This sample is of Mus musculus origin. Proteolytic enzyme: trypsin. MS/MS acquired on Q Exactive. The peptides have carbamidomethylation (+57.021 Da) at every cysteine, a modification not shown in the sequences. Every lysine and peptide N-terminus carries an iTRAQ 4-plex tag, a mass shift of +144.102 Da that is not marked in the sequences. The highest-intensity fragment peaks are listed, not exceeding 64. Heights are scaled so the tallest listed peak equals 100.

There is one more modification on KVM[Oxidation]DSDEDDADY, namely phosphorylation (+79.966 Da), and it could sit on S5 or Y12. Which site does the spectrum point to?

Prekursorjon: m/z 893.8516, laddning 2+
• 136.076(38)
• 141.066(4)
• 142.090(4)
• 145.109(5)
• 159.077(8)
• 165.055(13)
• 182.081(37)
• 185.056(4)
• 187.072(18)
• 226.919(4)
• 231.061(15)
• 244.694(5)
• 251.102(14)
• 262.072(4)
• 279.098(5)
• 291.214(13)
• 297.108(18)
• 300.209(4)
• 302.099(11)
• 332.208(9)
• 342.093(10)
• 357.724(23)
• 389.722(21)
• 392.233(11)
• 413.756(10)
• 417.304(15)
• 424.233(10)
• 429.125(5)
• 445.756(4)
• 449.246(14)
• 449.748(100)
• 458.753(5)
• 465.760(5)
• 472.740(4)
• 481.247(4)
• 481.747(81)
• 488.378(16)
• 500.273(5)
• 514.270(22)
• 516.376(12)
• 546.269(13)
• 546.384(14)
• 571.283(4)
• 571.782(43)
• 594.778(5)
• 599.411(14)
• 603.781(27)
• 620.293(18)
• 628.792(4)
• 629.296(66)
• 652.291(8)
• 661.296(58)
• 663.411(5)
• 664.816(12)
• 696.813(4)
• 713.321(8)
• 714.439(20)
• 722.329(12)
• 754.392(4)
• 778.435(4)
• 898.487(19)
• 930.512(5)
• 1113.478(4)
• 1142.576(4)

S5 carries the modification: KVM[Oxidation]DS[Phospho]DEDDADY. The observation of y1 at 182.081 and y2 at 297.108 is consistent with S5 and inconsistent with Y12.

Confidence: 0.99
Fragment assignments:
136.076	imm. Y
145.109	whole tag
182.081	y1
279.098	y2-H2O
297.108	y2
302.099	int(DDA)
417.304	b1
481.747	b6-H3PO4 2+
488.378	a2
516.376	b2
546.269	b7-H3PO4 2+
599.411	b3-CH4SO
603.781	b8-H3PO4 2+
661.296	b9-H3PO4 2+
663.411	b3
696.813	b10-H3PO4 2+
714.439	b4-CH4SO
778.435	b4